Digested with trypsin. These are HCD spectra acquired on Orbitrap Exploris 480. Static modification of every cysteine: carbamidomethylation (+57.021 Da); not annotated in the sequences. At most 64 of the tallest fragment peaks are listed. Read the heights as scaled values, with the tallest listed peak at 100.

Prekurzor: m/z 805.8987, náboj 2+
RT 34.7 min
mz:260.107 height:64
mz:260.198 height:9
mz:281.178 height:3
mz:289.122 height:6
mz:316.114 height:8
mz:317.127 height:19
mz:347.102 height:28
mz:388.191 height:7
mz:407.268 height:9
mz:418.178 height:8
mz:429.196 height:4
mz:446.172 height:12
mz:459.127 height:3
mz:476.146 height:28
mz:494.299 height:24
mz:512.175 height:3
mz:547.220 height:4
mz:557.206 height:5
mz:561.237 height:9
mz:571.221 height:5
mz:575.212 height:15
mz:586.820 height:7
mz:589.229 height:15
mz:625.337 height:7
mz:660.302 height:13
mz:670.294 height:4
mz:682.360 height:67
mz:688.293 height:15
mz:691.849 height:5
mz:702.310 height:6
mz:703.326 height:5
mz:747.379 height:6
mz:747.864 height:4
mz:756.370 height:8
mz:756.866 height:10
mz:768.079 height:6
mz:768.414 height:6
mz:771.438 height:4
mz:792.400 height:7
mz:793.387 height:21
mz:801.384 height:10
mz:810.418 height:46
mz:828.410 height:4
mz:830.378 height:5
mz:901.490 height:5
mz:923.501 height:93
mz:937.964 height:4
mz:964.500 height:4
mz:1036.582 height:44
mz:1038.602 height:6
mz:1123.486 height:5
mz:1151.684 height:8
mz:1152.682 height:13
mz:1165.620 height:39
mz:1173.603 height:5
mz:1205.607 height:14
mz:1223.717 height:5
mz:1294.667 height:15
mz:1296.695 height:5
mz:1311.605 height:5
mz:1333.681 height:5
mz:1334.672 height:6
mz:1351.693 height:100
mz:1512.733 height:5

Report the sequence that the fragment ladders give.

With m/z 805.8987 and charge 2+, the precursor has a neutral mass of 1609.783 Da.

Reading from the C-terminal end, the y series starts at water plus a proton (19.018):
y2 260.198: +241.180 = a gap, perhaps K + L/I
y3 407.268: +147.070 = F
y4 494.299: +87.031 = S
y5 625.337: +131.038 = M
y6 682.360: +57.023 = G
y7 810.418: +128.058 = Q
y8 923.501: +113.083 = L/I
y9 1036.582: +113.081 = L/I
y10 1165.620: +129.038 = E
y11 1294.667: +129.047 = E
y12 1351.693: +57.026 = G
What is left from the last y ion to MH+: 259.10 = a gap, perhaps C(+57.02) + V, or M + Q

The b series is read from the N-terminus and starts from a proton (1.007):
b2 260.107: +259.100 = a gap, perhaps C(+57.02) + V, or M + Q
b3 317.127: +57.020 = G
b4 446.172: +129.045 = E
b5 575.212: +129.040 = E
b6 688.293: +113.081 = L/I
b7 801.384: +113.091 = L/I

Result: [259.100]GEELLQGMSF[241.180], incomplete where a mass is shown. Leu and Ile weigh the same, so both are written L.

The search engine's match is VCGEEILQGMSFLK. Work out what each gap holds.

VC(+57.02) accounts for the 259.100 gap (calc. 259.099).
LK accounts for the 241.180 gap (calc. 241.179).
The whole peptide comes to 1609.784 Da, against 1609.783 measured.

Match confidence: high, 99%
Fragment ions: b2 260.107; y2 260.198; internal GEE 316.114; b3 317.127; internal CGE 347.102; y3 407.268; a4 418.178; internal GEEI 429.196; b4 446.172; internal CGEE 476.146; y4 494.299; a5 547.220; b5-H2O 557.206; b5 575.212; y5 625.337; a6 660.302; b6-H2O 670.294; y6 682.360; b6 688.293; y13-NH3²⁺ 747.864; y13²⁺ 756.370; y13²⁺ M+1 756.866; y7-H2O 792.400; y7-NH3 793.387; b7 801.384; y7 810.418; y8 923.501; y9 1036.582; y10 1165.620; y11 1294.667; y12-H2O 1333.681; y12-NH3 1334.672; y12 1351.693